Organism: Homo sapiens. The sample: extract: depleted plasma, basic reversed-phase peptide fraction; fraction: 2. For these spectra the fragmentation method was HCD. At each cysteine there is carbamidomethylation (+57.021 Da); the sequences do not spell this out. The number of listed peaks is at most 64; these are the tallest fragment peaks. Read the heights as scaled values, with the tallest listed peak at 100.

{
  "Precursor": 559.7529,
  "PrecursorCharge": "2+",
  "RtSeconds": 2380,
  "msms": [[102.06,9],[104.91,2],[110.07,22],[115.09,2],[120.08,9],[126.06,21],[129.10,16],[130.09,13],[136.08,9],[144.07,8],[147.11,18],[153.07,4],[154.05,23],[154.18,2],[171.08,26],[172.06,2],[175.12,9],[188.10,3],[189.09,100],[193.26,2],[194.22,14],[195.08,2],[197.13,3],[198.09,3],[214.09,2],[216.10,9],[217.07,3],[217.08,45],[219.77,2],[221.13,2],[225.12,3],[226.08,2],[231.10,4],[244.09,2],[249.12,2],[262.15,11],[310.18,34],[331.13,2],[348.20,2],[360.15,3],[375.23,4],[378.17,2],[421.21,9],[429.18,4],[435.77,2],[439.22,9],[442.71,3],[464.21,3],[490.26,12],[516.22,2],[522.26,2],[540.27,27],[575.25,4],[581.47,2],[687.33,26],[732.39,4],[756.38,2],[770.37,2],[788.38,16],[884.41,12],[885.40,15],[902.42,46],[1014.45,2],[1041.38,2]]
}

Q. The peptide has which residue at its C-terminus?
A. Lysine, i.e. K.

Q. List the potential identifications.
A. SENTFTEYK
Estimated probability: 0.99

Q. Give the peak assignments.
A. 102.06 imm E; 120.08 imm F; 129.10 y1-H2O; 130.09 y1-NH3; 136.08 imm Y; 147.11 y1; 188.10 int(NT-CO); 189.09 a2; 198.09 int(NT-H2O); 216.10 int(NT); 217.08 b2; 221.13 int(TF-CO); 226.08 int(EN-H2O); 231.10 int(TE); 244.09 int(EN); 249.12 int(TF); 310.18 y2; 331.13 b3; 360.15 int(FTE-H2O); 378.17 int(FTE); 421.21 y3-H2O; 439.22 y3; 442.71 y7-H2O++; 464.21 int(NTFT); 522.26 y4-H2O; 540.27 y4; 687.33 y5; 770.37 y6-H2O; 788.38 y6; 884.41 y7-H2O; 885.40 y7-NH3; 902.42 y7

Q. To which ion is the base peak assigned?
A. Peak at m/z 189.09, assigned a2: the first 2 residues (SE), charge 1+, minus CO.